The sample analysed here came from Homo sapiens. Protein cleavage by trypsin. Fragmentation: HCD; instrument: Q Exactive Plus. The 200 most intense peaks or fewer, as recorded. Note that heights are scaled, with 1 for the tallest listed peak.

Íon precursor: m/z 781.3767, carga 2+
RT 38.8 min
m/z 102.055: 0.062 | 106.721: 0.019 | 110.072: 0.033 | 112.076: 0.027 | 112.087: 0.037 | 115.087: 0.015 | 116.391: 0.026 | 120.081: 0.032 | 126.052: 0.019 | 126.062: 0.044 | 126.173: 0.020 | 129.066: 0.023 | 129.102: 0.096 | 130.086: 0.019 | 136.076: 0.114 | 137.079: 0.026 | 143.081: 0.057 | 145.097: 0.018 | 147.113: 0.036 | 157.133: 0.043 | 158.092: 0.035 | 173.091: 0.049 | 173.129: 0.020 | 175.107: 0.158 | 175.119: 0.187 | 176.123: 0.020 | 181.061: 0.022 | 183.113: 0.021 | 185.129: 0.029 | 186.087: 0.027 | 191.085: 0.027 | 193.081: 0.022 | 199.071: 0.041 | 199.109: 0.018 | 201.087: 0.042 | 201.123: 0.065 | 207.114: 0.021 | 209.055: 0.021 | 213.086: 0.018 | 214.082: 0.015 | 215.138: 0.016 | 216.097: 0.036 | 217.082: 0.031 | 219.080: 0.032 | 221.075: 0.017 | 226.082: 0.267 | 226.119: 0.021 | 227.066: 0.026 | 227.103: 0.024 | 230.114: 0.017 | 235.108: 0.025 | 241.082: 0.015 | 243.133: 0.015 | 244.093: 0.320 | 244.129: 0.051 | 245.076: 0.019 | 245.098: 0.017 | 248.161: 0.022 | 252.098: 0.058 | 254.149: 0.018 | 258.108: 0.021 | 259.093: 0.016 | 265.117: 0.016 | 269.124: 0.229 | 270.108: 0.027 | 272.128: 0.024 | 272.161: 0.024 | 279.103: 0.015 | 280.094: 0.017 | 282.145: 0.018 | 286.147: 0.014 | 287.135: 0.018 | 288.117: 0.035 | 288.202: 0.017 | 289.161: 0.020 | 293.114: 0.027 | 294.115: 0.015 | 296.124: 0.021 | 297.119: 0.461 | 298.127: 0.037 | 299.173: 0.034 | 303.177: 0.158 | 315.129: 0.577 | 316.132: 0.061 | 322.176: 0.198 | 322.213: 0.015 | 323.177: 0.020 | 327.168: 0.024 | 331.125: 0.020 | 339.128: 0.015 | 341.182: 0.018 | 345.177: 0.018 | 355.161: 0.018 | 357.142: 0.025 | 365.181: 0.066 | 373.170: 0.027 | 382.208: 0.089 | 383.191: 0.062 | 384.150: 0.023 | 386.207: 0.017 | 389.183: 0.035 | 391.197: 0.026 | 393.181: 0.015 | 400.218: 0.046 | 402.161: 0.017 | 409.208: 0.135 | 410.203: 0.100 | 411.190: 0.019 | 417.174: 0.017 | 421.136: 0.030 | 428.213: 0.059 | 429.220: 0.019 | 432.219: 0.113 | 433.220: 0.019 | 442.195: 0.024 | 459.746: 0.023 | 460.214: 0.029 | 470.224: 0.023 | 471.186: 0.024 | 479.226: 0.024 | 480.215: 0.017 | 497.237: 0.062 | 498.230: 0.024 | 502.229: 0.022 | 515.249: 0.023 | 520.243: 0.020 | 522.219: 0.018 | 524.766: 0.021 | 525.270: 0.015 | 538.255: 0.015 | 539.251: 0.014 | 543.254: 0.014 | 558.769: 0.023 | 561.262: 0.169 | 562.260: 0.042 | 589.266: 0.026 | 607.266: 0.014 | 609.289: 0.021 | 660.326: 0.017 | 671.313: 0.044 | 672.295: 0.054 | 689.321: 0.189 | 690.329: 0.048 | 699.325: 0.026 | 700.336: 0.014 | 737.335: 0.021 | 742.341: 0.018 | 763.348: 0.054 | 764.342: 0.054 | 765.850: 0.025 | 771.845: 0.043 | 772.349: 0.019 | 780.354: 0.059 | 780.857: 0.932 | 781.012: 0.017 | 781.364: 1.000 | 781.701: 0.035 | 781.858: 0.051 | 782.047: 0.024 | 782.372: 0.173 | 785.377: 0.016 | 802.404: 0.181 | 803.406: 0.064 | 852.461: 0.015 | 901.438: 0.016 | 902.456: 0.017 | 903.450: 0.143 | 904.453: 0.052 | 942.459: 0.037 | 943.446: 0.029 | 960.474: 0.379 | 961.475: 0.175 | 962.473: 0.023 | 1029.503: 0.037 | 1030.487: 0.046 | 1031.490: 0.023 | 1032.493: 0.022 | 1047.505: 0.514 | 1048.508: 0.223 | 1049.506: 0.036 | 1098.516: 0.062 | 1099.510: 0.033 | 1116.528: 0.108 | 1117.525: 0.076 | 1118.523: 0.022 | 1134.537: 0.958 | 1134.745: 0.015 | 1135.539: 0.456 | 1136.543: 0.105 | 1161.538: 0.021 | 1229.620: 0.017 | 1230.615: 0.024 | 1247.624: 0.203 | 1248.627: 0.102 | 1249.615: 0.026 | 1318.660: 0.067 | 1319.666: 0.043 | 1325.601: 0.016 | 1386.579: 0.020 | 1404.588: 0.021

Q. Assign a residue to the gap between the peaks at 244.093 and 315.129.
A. The gap is 71.036, which matches alanine (A), residue mass 71.037.

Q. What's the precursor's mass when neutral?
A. 1560.739 Da, found by subtracting 1.00728 from the m/z and multiplying the difference by 2.

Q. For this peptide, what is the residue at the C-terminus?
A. Arginine (R).

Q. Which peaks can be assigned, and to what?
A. y10 at 1134.537 | b3 at 315.129 | y9 at 1047.505 | b3-H2O at 297.119 | y10 M+1 at 1135.539 | y8 at 960.474 | b2 at 244.093 | b2-H2O at 226.082 | y9 M+1 at 1048.508 | y11 at 1247.624 | y5 at 689.321 | y1 at 175.119 | y6 at 802.404 | y8 M+1 at 961.475 | y4 at 561.262 | y2 at 303.177 | y7 at 903.450 | y3 at 432.219 | y10-H2O at 1116.528 | y10 M+2 at 1136.543 | y11 M+1 at 1248.627 | b4-H2O at 410.203 | y10-H2O M+1 at 1117.525 | y12 at 1318.660 | internal-LS at 201.123 | y6 M+1 at 803.406 | b5-H2O at 497.237 | a1 at 102.055 | b3 M+1 at 316.132 | b4 at 428.213 | y5-NH3 at 672.295 | y7 M+1 at 904.453 | y5 M+1 at 690.329 | y9-NH3 at 1030.487 | a4 at 400.218 | y5-H2O at 671.313 | y12 M+1 at 1319.666 | internal-AL-CO at 157.133 | imm R-NH3 at 112.087 | y9-H2O at 1029.503 | y8-H2O at 942.459 | y9 M+2 at 1049.506 | a2 at 216.097 | y1-NH3 at 158.092 | internal-NAL at 299.173 | internal-AL at 185.129 | y8-NH3 at 943.446 | internal-NA at 186.087 | b2-NH3 at 227.066 | y11-H2O M+1 at 1230.615 | internal-ALS at 272.161 | y8 M+2 at 962.473 | y9-NH3 M+1 at 1031.490 | b5 at 515.249 | y10-H2O++ at 558.769 | y10-H2O M+2 at 1118.523 | y9-NH3 M+2 at 1032.493 | internal-LS-H2O at 183.113 | internal-QE at 258.108 | y1 M+1 at 176.123 | internal-LS-CO at 173.129 | b4 M+1 at 429.220 | y3 M+1 at 433.220 | b4-NH3 at 411.190 | internal-ALS-H2O at 254.149 | internal-LSSG at 345.177 | a3 at 287.135 | b8-H2O at 742.341 | b2 M+1 at 245.098 | y11-H2O at 1229.620 | internal-QE-CO at 230.114 | internal-EE at 259.093 | internal-TL at 215.138 | y6-NH3 at 785.377 | internal-EE-H2O at 241.082 | y2-NH3 at 286.147 | y4-H2O at 543.254

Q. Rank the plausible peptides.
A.
#1 ENALSSGTLQEEQR (confidence 0.99)